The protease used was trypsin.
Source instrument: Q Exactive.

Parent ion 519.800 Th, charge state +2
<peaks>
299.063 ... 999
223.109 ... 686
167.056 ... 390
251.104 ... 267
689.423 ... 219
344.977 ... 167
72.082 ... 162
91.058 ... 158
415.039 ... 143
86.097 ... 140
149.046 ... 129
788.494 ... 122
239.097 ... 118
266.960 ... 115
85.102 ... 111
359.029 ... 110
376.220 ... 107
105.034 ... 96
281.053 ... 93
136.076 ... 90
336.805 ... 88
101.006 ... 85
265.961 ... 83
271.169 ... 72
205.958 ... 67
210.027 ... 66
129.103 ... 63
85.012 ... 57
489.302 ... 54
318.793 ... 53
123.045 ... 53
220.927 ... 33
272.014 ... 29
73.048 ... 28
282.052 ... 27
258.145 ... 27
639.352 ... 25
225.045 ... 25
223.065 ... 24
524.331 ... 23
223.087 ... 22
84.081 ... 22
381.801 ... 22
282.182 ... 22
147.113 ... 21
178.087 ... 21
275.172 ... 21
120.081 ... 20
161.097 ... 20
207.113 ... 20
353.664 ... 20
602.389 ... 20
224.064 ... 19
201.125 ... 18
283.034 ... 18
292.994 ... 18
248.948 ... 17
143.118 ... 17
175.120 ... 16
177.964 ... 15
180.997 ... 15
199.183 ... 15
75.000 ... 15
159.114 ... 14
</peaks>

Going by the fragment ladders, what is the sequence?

The neutral mass calculated from the precursor m/z 519.800 and charge 2+ is 1037.585 Da.

y ladder, read from the C-terminal end, beginning with water plus a proton (19.018):
y1 147.113: +128.095 = K
y2 275.172: +128.059 = Q
y3 376.220: +101.048 = T
y4 489.302: +113.082 = L/I
y5 602.389: +113.087 = L/I
y6 689.423: +87.034 = S
y7 788.494: +99.071 = V
Mass difference, last y ion to MH+: 250.10 = a mass that would fit S + Y

Reading, N- to C-terminus: [250.10]VSLLTQK (unresolved stretches are given as masses). Leu and Ile weigh the same, so both are written L.

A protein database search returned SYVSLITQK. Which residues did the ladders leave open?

The gap of 250.10 is SY, calculated 250.095.
Its calculated mass is 1037.576 Da, and the precursor gives 1037.585.

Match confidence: high
Peak labels: y1 (147.113) | y2 (275.172) | y3 (376.220) | y4 (489.302) | y5 (602.389) | y6 (689.423) | y7 (788.494) | b2 (251.104) | y1-H2O (129.103) | y2-NH3 (258.145) | a2 (223.109) | V immonium (72.082) | K-NH3 immonium (84.081) | L/I immonium (86.097) | Y immonium (136.076)